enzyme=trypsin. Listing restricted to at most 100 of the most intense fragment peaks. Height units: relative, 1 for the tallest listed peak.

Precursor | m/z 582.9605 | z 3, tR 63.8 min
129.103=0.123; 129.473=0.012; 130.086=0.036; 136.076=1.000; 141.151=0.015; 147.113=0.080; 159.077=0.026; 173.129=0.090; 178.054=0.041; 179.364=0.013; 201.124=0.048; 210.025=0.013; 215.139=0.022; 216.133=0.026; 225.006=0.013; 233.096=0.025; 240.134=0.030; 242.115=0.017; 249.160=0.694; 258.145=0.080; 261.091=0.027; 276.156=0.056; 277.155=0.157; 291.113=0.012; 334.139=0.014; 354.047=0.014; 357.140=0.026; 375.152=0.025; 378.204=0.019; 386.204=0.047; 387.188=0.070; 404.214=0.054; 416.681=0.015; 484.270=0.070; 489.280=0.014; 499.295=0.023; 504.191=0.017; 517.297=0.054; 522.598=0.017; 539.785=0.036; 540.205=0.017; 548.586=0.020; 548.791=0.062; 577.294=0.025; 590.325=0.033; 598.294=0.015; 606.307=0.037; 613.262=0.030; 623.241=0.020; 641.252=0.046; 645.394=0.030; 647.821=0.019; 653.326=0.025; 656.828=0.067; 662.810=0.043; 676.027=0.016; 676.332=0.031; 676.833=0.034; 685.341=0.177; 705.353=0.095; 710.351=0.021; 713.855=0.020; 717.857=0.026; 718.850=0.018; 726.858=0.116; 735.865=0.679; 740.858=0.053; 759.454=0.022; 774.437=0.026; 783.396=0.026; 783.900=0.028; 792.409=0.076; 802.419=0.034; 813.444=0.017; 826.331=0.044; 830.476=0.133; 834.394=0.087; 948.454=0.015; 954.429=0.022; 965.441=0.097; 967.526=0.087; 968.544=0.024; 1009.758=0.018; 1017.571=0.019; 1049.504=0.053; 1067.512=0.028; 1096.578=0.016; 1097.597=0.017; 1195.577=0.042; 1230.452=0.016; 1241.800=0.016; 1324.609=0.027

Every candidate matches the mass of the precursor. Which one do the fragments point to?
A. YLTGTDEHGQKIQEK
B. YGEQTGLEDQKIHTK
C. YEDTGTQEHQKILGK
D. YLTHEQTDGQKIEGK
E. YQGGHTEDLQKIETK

Pick A, YLTGTDEHGQKIQEK.

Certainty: very high
Peak identities:
y(1) 147.113
y(2) 276.156
y(3) 404.214
y(4) 517.297
y(5) 645.394
y(7) 830.476
y(8) 967.526
y(8)(2+) 484.270
y(9) 1096.578
y(9)(2+) 548.791
y(10)(2+) 606.307
y(11)(2+) 656.828
y(12)(2+) 685.341
y(13)(2+) 735.865
y(14)(2+) 792.409
b(2) 277.155
b(3) 378.204
y(1)-18 129.103
y(1)-17 130.086
y(2)-18 258.145
y(3)-18 386.204
y(3)-17 387.188
y(7)-17 813.444
y(9)-18(2+) 539.785
y(11)-18(2+) 647.821
y(12)-18(2+) 676.332
y(12)-17(2+) 676.833
y(13)-18(2+) 726.858
y(14)-18(2+) 783.396
y(14)-17(2+) 783.900
a(2) 249.160
int TG 159.077
int LT 215.139
int TGTD 375.152
immonium Y 136.076